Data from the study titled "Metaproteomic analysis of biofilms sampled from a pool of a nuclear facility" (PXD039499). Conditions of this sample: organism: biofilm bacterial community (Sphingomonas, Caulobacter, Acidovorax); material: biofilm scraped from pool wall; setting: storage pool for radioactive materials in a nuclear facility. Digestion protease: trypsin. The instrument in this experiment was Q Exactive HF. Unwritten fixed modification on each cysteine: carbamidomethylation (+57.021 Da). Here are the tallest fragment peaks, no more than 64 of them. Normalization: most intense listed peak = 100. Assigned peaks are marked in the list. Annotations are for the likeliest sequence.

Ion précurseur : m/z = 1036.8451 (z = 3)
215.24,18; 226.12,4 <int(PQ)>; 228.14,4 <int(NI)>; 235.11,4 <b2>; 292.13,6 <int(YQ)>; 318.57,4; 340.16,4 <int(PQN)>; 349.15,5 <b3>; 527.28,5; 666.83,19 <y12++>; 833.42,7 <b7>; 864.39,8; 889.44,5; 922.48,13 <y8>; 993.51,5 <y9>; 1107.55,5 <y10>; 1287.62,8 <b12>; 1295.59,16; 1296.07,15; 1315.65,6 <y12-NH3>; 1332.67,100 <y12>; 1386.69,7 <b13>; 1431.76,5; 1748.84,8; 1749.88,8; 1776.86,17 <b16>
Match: YANITNRPGANDVYQVPQNASYNIVNGR
Probability: 0.90
Other contenders: n/a
Modifications: none | Theoretical neutral mass: 3107.5173 Da | Precursor mass error: -1.2 ppm | Order taken from the database: Y1-A2, I4-R7, P8-D12, Y14-V16, P17-Q18, S21-R28